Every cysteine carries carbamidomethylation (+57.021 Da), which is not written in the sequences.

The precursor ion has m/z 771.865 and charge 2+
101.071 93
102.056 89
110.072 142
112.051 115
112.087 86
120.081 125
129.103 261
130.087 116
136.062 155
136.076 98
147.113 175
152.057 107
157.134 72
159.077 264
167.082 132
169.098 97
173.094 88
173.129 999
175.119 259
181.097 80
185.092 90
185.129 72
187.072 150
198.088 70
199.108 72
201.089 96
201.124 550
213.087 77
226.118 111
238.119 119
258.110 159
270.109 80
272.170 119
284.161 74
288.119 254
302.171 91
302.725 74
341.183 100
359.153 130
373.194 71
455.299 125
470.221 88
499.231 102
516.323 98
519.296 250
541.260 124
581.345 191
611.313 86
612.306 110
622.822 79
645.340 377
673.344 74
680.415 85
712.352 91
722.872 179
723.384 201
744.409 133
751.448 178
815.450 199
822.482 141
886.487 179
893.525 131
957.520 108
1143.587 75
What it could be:
#1 SLTGEAAAVGS(ph)PM(ox)KK (0.99)
Modifications: phosphorylation on S11 and oxidation on M13
Molecular formula: C61H108N17O25PS
Calculated mass: 1541.7161 Da
Cleavages seen: 4 of 14
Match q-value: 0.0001
Taxon: Neurospora crassa
Observed mass: 1541.715 Da
Order not fixed by the main ion series: S1-L2, G4-S11, P12-K14
Fragment annotation: imm(E) at 102.056; y1-H2O+ at 129.103; y1-NH3+ at 130.087; y1+ at 147.113; int TG at 159.077; int EA-CO at 173.094; a2+ at 173.129; int GE at 187.072; int EA at 201.089; b2+ at 201.124; int GEA at 258.110; int TGE-H2O at 270.109; b3-H2O+ at 284.161; int TGE at 288.119; b3+ at 302.171; b4-H2O+ at 341.183; int TGEA at 359.153; y4-CH4SO+ at 455.299; b5-H2O+ at 470.221; y4+ at 519.296; b6-H2O+ at 541.260; b7-H2O+ at 612.306; y13-H3PO4++ at 622.822; y6-H3PO4+ at 645.340; precursor-H3PO4++ at 722.872; y7-H3PO4+ at 744.409; y8-H3PO4+ at 815.450; y9-H3PO4+ at 886.487; y10-H3PO4+ at 957.520; y12-H3PO4+ at 1143.587

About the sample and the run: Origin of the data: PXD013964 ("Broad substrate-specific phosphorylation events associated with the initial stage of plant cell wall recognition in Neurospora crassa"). This sample is of Neurospora crassa origin. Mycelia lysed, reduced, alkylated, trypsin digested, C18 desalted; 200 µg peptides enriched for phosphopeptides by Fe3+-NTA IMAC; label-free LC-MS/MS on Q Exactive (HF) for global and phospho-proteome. The digestion used trypsin.